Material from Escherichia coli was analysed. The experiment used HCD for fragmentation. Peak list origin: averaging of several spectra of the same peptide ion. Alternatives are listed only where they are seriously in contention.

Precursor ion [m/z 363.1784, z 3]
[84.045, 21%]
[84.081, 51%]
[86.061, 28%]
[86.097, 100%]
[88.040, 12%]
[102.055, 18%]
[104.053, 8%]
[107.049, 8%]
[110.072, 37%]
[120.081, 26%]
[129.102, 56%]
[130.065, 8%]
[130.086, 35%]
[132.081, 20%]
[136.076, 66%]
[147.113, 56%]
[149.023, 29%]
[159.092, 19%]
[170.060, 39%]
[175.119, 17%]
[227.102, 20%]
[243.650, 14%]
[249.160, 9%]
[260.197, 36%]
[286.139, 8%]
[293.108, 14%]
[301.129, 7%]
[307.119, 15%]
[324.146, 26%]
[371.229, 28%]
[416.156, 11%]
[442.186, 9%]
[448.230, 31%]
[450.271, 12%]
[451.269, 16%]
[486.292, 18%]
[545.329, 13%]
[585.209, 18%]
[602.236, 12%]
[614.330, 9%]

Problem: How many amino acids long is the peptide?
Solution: The peptide has 8 residues.

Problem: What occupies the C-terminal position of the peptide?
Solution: Lysine [K].

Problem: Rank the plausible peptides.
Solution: WHYDPELK (prob. 0.99)

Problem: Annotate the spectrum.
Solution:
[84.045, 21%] imm(E-H2O)
[84.081, 51%] imm(K-NH3)
[86.061, 28%] unknown
[86.097, 100%] imm(L/I)
[88.040, 12%] imm(D)
[102.055, 18%] imm(E)
[104.053, 8%] unknown
[107.049, 8%] unknown
[110.072, 37%] imm(H)
[120.081, 26%] unknown
[129.102, 56%] y1-H2O
[130.065, 8%] unknown
[130.086, 35%] y1-NH3
[132.081, 20%] unknown
[136.076, 66%] imm(Y)
[147.113, 56%] y1
[149.023, 29%] unknown
[159.092, 19%] imm(W)
[170.060, 39%] unknown
[175.119, 17%] unknown
[227.102, 20%] int. PE
[243.650, 14%] y4^2+
[249.160, 9%] unknown
[260.197, 36%] y2
[286.139, 8%] unknown
[293.108, 14%] unknown
[301.129, 7%] int. HY
[307.119, 15%] unknown
[324.146, 26%] b2
[371.229, 28%] y3-H2O
[416.156, 11%] int. HYD
[442.186, 9%] unknown
[448.230, 31%] unknown
[450.271, 12%] unknown
[451.269, 16%] unknown
[486.292, 18%] y4
[545.329, 13%] unknown
[585.209, 18%] unknown
[602.236, 12%] b4
[614.330, 9%] unknown